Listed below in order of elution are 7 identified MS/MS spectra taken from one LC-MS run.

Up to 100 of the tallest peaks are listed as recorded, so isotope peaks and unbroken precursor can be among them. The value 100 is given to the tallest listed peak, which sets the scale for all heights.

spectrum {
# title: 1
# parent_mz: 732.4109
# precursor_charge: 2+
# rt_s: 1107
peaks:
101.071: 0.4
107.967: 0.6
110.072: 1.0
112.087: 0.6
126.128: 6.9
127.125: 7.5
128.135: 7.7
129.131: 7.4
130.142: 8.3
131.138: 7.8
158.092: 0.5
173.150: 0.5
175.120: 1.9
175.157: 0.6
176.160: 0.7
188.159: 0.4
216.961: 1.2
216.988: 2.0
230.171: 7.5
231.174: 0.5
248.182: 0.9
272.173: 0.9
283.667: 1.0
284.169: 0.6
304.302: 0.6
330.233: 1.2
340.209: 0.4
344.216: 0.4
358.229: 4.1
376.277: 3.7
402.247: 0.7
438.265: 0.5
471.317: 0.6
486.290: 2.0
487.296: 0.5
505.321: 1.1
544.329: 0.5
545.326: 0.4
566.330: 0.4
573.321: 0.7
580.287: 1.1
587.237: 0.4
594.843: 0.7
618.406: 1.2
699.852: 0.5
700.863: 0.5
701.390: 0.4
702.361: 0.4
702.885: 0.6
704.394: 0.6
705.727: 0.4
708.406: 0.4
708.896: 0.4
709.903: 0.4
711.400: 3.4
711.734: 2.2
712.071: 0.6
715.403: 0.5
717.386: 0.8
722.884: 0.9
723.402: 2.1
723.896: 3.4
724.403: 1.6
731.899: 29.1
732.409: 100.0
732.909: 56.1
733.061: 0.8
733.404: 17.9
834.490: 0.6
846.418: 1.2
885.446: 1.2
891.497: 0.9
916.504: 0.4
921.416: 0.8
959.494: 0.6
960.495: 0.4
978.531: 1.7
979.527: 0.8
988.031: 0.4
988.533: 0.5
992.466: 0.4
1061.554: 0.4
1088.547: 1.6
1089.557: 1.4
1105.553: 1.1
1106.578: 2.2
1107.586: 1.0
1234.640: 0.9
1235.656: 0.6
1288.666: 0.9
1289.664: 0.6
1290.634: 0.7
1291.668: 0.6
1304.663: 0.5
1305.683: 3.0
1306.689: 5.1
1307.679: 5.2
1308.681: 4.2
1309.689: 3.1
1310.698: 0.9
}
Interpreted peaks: 101.071 immonium Q, 126.128 reporter, 127.125 reporter, 128.135 reporter, 129.131 reporter, 130.142 reporter, 131.138 reporter, 230.171 cleaved tag, 231.174 cleaved tag isotope, 330.233 a1+, 358.229 b1+, 376.277 y1+, 486.290 b2+, 487.296 b2+ isotope, 505.321 y2+, 545.326 a3+, 573.321 b3+, 618.406 y3+, 717.386 b5+, 723.402 precursor-H2O++, 723.896 precursor-NH3++, 724.403 precursor-NH3++ isotope, 732.409 precursor++, 732.909 precursor++ isotope, 733.404 precursor++ 2nd isotope, 834.490 y5+, 846.418 b6+, 891.497 y6+, 959.494 b7+, 960.495 b7+ isotope, 978.531 y7+, 979.527 y7+ isotope, 1088.547 b8+, 1089.557 b8+ isotope, 1106.578 y8+, 1107.586 y8+ isotope
First choice: (tmt)-QQSGSELEK(tmt), probability 99%
Explained intensity: 74%

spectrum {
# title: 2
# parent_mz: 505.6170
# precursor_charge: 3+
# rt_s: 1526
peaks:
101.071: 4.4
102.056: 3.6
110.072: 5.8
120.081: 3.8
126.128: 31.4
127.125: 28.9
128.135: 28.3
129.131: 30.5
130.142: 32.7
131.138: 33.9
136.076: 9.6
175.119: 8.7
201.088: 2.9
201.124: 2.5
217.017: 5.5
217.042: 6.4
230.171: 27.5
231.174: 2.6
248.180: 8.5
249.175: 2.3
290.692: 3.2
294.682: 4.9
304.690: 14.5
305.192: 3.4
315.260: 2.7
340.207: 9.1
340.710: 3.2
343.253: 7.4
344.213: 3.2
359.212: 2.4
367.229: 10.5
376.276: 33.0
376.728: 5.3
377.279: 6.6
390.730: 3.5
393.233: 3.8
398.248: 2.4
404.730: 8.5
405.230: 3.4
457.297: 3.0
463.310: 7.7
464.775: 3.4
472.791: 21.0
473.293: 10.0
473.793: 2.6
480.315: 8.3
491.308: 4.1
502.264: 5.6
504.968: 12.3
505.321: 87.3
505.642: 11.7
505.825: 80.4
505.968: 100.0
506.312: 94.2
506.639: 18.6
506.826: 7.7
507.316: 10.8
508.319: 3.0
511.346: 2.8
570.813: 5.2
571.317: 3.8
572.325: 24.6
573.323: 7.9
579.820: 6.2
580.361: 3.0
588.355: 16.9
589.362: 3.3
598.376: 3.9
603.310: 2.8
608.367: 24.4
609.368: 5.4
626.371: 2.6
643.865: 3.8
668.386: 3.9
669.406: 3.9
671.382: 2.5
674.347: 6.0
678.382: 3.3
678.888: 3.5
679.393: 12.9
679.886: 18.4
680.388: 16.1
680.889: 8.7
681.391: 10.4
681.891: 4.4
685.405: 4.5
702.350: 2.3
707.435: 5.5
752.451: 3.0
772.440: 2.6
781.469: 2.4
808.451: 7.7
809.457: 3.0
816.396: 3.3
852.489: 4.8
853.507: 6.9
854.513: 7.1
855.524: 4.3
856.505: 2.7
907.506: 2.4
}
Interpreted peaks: 102.056 immonium E, 126.128 reporter, 127.125 reporter, 128.135 reporter, 129.131 reporter, 130.142 reporter, 131.138 reporter, 175.119 y1+, 230.171 cleaved tag, 231.174 cleaved tag isotope, 315.260 a1+, 343.253 b1+, 502.264 y4+, 511.346 b3+, 580.361 b4-H2O+, 598.376 b4+, 603.310 y5+, 669.406 b5+, 674.347 y6+, 752.451 b6-H2O+
First choice: (tmt)-LPASATAATPTER, probability 90%
Explained intensity: 23%
Protein match: Zinc finger protein 771 (Zfp771, F1M1R7)
Likely co-fragmented peptide: (tmt)-NLDISRPDK(tmt) [z=3] - 376.276 y1+, 457.297 b2+, 572.325 b3+, 588.355 y3+, 685.405 b4+, 772.440 b5+

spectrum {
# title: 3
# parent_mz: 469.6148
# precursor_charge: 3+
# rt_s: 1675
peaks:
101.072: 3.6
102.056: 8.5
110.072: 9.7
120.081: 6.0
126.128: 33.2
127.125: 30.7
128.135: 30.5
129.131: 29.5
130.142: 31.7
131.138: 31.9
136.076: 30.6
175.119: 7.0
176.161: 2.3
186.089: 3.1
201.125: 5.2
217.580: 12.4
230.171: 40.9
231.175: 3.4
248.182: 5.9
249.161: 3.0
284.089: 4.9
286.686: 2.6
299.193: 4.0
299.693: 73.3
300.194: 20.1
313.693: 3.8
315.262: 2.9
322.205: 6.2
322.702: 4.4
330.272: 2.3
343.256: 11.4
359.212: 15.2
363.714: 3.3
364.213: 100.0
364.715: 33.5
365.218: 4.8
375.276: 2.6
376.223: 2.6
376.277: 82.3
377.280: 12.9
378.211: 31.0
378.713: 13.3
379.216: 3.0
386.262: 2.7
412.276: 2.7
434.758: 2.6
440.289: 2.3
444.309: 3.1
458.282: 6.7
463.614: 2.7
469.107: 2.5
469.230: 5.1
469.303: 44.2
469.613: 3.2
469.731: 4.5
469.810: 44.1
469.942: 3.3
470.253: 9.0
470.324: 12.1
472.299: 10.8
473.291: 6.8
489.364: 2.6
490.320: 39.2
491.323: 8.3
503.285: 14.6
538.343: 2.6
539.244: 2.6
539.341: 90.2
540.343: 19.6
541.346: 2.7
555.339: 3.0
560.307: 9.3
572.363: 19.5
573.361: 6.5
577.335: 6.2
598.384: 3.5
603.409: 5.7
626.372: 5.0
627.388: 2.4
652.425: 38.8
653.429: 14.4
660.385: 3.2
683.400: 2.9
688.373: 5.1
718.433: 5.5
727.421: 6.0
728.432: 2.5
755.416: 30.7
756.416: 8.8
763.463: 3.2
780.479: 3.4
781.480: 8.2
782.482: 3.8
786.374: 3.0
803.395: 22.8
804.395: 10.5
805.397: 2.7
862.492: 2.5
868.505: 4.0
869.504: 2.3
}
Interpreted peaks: 102.056 immonium E, 126.128 reporter, 127.125 reporter, 128.135 reporter, 129.131 reporter, 130.142 reporter, 131.138 reporter, 136.076 immonium Y, 230.171 cleaved tag, 231.175 cleaved tag isotope, 315.262 a1+, 343.256 b1+, 376.277 y1+, 377.280 y1+ isotope, 463.614 precursor-H2O+++, 469.613 precursor+++, 539.341 y2+, 540.343 y2+ isotope, 541.346 y2+ 2nd isotope, 555.339 b3+, 626.372 b4+, 652.425 y3+, 653.429 y3+ isotope, 727.421 a5+, 755.416 b5+, 756.416 b5+ isotope, 763.463 y4-H2O+, 868.505 b6+, 869.504 b6+ isotope
First choice: (tmt)-IPDAEIYK(tmt), probability 98%
Explained intensity: 45%
Protein match: Synaptojanin-2 (Synj2, O55207)

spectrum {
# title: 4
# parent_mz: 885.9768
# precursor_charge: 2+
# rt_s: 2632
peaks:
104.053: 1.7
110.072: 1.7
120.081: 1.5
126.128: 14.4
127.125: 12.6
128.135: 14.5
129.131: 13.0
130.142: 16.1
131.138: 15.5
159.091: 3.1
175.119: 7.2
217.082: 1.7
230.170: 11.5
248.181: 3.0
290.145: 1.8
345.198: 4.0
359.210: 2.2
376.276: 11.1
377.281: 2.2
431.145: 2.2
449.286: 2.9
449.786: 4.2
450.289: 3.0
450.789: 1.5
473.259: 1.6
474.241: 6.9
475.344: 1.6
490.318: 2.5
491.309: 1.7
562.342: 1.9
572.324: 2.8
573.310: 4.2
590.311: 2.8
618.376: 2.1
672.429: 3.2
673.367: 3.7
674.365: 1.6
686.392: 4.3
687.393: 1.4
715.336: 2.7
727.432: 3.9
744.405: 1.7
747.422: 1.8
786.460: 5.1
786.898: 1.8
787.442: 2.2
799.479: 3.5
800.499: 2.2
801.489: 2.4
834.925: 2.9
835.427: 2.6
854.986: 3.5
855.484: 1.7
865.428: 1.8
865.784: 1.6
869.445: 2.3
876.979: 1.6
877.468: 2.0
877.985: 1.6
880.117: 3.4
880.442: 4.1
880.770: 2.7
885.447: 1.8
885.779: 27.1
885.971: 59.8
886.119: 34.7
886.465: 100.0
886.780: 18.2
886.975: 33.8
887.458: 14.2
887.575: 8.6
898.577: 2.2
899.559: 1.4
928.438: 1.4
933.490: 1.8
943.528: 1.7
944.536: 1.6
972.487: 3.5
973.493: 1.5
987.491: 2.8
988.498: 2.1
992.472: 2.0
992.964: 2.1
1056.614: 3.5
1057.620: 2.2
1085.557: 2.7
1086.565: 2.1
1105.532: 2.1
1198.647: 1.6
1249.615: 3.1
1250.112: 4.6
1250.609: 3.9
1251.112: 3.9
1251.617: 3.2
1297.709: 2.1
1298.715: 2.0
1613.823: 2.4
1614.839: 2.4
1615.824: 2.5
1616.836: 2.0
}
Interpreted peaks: 126.128 reporter, 127.125 reporter, 128.135 reporter, 129.131 reporter, 130.142 reporter, 131.138 reporter, 175.119 y1+, 230.170 cleaved tag, 290.145 y2+, 359.210 b1+, 474.241 b2+, 573.310 b3+, 686.392 b4+, 687.393 b4+ isotope, 715.336 y6+, 799.479 b5+, 876.979 precursor-H2O++, 877.468 precursor-NH3++, 885.971 precursor++, 886.465 precursor++ isotope, 886.975 precursor++ 2nd isotope, 943.528 b7+, 944.536 b7+ isotope, 972.487 y9+, 973.493 y9+ isotope, 1056.614 b8+, 1057.620 b8+ isotope, 1085.557 y10+, 1086.565 y10+ isotope, 1198.647 y11+, 1297.709 y12+, 1298.715 y12+ isotope
First choice: (tmt)-EDVILSGLPQAEDR, probability 99%
Explained intensity: 57%
Protein match: Spectrin repeat containing nuclear envelope protein 1 (Syne1, A0ABK0LEP2)

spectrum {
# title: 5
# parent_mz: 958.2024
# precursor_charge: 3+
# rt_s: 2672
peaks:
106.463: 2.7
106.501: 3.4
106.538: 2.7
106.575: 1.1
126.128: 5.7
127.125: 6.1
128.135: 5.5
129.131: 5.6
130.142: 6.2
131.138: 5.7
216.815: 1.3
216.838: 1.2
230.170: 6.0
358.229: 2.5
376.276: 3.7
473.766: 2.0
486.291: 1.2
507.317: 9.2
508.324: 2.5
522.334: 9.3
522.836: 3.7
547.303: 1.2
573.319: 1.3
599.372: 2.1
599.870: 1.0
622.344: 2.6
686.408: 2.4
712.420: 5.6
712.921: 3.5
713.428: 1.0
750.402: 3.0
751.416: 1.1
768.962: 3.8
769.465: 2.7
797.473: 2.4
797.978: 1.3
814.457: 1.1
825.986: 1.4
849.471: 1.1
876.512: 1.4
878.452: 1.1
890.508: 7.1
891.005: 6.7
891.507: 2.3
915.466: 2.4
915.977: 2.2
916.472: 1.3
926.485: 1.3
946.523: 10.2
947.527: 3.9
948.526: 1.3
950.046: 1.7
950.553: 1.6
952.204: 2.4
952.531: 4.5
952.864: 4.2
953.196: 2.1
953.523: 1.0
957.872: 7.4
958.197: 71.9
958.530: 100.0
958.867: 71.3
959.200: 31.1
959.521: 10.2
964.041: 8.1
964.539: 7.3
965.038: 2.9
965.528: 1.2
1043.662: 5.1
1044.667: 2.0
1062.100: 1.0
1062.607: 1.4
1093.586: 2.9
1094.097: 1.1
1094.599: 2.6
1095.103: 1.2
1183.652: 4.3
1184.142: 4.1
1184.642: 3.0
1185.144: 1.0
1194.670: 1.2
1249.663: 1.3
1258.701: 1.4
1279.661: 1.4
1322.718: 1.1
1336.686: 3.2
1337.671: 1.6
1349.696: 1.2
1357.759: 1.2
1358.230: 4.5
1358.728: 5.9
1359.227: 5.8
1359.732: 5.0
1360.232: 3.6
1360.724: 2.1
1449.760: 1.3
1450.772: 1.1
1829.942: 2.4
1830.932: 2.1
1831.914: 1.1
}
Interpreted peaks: 126.128 reporter, 127.125 reporter, 128.135 reporter, 129.131 reporter, 130.142 reporter, 131.138 reporter, 230.170 cleaved tag, 358.229 b1+, 376.276 y1+, 473.766 y6++, 486.291 b2+, 507.317 y2+, 508.324 y2+ isotope, 522.334 b5++, 522.836 b5++ isotope, 547.303 y7++, 573.319 b3+, 599.372 b7++, 599.870 b7++ isotope, 622.344 y3+, 686.408 b4+, 712.420 b9++, 712.921 b9++ isotope, 713.428 b9++ 2nd isotope, 750.402 y4+, 768.962 b10++, 769.465 b10++ isotope, 797.473 b11++, 797.978 b11++ isotope, 825.986 b12++, 849.471 y5+, 890.508 b13++, 891.005 b13++ isotope, 891.507 b13++ 2nd isotope, 915.466 y15++, 946.523 y6+, 947.527 y6+ isotope, 948.526 y6+ 2nd isotope, 952.204 precursor-H2O+++, 952.531 precursor-H2O+++ isotope, 952.864 precursor-H2O+++ 2nd isotope, 953.196 precursor-H2O+++ 3rd isotope, 958.197 precursor+++, 958.530 precursor+++ isotope, 958.867 precursor+++ 2nd isotope, 959.200 precursor+++ 3rd isotope, 964.041 b14++, 964.539 b14++ isotope, 965.038 b14++ 2nd isotope, 1043.662 b5+, 1044.667 b5+ isotope, 1062.100 b16++, 1062.607 b16++ isotope, 1093.586 y7+, 1094.599 y7+ isotope, 1183.652 b18++, 1249.663 y19-NH3++, 1279.661 y9+, 1336.686 y10+, 1449.760 y11+, 1450.772 y11+ isotope, 1829.942 y15+, 1830.932 y15+ isotope
First choice: (tmt)-QQSIK(tmt)PGPELGGEFPVQDMK(tmt), probability 99%
Explained intensity: 84%
Protein match: MAP kinase-activating death domain protein (Madd, O08873)

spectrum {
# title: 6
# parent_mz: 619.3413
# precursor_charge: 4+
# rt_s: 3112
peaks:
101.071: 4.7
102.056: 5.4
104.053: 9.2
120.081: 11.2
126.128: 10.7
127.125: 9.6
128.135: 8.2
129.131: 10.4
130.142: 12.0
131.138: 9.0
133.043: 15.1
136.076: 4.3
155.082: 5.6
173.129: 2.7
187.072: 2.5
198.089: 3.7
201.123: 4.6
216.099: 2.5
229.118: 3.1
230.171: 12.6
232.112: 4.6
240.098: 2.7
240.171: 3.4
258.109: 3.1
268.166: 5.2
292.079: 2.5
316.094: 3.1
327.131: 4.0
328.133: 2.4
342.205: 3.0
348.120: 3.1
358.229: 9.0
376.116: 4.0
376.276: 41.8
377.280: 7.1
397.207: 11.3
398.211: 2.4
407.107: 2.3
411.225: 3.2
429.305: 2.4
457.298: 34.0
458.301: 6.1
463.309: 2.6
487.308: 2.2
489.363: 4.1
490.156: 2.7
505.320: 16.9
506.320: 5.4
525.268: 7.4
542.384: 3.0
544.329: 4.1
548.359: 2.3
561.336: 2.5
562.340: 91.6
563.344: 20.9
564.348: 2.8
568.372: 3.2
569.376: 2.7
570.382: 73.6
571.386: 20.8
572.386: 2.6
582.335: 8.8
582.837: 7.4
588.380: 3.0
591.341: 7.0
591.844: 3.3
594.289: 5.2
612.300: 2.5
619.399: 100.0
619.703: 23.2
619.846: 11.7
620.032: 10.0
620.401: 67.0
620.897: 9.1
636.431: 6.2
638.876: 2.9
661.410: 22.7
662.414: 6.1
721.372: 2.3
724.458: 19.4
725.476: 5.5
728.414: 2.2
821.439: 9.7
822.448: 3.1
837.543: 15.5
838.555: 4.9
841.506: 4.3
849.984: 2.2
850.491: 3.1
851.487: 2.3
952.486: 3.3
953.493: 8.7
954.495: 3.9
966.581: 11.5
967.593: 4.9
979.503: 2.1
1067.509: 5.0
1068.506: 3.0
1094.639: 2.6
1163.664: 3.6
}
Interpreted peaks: 101.071 immonium Q, 102.056 immonium E, 104.053 immonium M, 126.128 reporter, 127.125 reporter, 128.135 reporter, 129.131 reporter, 130.142 reporter, 131.138 reporter, 133.043 immonium C(cam), 155.082 int. PG, 173.129 int. SL-CO, 187.072 int. GE, 198.089 int. QS-H2O, 201.123 int. SL, 216.099 int. QS, 229.118 int. LD, 230.171 cleaved tag, 240.098 int. EQ-H2O, 258.109 int. EQ, 268.166 int. IPG, 292.079 int. MC(cam), 342.205 int. LLD, 358.229 b1+, 376.276 y1+, 377.280 y1+ isotope, 397.207 int. PGLE, 398.211 int. PGLE isotope, 407.107 int. DMC(cam), 411.225 y5++, 429.305 a2+, 457.298 b2+, 458.301 b2+ isotope, 487.308 y2-H2O+, 505.320 y2+, 506.320 y2+ isotope, 525.268 int. PGLEQ, 542.384 a3+, 544.329 y3-H2O+, 562.340 y3+, 563.344 y3+ isotope, 564.348 y3+ 2nd isotope, 570.382 b3+, 571.386 b3+ isotope, 572.386 b3+ 2nd isotope, 612.300 int. PGLEQS, 661.410 y4+, 662.414 y4+ isotope, 724.458 b5+, 821.439 y5+, 822.448 y5+ isotope, 837.543 b6+, 952.486 y6+, 966.581 b7+, 967.593 b7+ isotope, 1067.509 y7+, 1068.506 y7+ isotope, 1094.639 b8+, 1163.664 b9-H2O+
First choice: (tmt)-QVIPGLEQSLLDMC(cam)VGEK(tmt), probability 99%
Explained intensity: 63%
Protein match: peptidylprolyl isomerase (Fkbp11, A6KCA2)

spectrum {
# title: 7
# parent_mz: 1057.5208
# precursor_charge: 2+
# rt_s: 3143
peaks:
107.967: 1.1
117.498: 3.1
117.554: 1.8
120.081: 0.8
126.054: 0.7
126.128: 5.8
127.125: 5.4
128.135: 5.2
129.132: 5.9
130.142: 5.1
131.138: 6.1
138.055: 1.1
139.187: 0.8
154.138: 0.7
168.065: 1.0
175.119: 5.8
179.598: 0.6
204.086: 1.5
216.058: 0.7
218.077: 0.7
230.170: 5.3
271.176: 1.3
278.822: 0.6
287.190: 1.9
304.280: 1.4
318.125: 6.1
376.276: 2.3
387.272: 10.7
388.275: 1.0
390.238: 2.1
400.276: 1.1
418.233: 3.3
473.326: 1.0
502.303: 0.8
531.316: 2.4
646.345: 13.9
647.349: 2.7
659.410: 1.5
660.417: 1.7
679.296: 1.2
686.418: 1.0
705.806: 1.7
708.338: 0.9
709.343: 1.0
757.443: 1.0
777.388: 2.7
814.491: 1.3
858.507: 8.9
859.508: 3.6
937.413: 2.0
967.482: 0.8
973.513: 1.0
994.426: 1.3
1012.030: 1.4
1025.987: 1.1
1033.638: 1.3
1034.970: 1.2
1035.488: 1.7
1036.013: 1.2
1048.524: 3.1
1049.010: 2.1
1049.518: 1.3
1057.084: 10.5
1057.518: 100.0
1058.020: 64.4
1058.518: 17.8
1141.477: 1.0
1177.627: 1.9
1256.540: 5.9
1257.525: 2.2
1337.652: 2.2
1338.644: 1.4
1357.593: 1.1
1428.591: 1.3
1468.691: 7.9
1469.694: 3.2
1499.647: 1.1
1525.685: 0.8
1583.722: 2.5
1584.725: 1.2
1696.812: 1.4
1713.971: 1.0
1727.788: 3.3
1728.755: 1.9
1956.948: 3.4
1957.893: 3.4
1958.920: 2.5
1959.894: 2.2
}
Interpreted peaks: 120.081 immonium F, 126.128 reporter, 127.125 reporter, 128.135 reporter, 129.132 reporter, 130.142 reporter, 131.138 reporter, 175.119 y1+, 230.170 cleaved tag, 271.176 y2-NH3+, 287.190 b1+, 387.272 y3+, 388.275 y3+ isotope, 390.238 a2+, 418.233 b2+, 502.303 y4+, 531.316 b3+, 646.345 b4+, 647.349 b4+ isotope, 686.418 y6+, 757.443 y7+, 777.388 b5+, 858.507 y8+, 859.508 y8+ isotope, 937.413 b6+, 973.513 y9+, 994.426 b7+, 1048.524 precursor-H2O++, 1049.010 precursor-NH3++, 1049.518 precursor-NH3++ isotope, 1057.518 precursor++, 1058.020 precursor++ isotope, 1058.518 precursor++ 2nd isotope, 1177.627 y11+, 1256.540 b9+, 1337.652 y12+, 1338.644 y12+ isotope, 1357.593 b10+, 1428.591 b11+, 1468.691 y13+, 1469.694 y13+ isotope, 1499.647 b12+, 1583.722 y14+, 1584.725 y14+ isotope, 1696.812 y15+, 1727.788 b14+
First choice: (tmt)-GMLDMC(cam)GFDTAALDVIR, probability 99%
Explained intensity: 82%
Protein match: Ro60, Y RNA binding protein (Ro60, A0ABK0LK12)

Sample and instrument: Species sampled: Rattus norvegicus. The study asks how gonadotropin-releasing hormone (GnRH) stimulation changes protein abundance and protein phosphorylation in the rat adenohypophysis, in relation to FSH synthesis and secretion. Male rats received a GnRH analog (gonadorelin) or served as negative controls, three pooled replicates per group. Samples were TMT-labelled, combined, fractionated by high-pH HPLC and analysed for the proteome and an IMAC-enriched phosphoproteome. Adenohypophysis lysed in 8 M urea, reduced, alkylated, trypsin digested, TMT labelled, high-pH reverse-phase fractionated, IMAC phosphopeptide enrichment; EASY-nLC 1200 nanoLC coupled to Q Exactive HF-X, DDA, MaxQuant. Experimental condition: material: adenohypophysis; multiplexed conditions: negative control and GnRH (gonadorelin) treated. The digest was prepared with trypsin. Method used for fragmentation: HCD.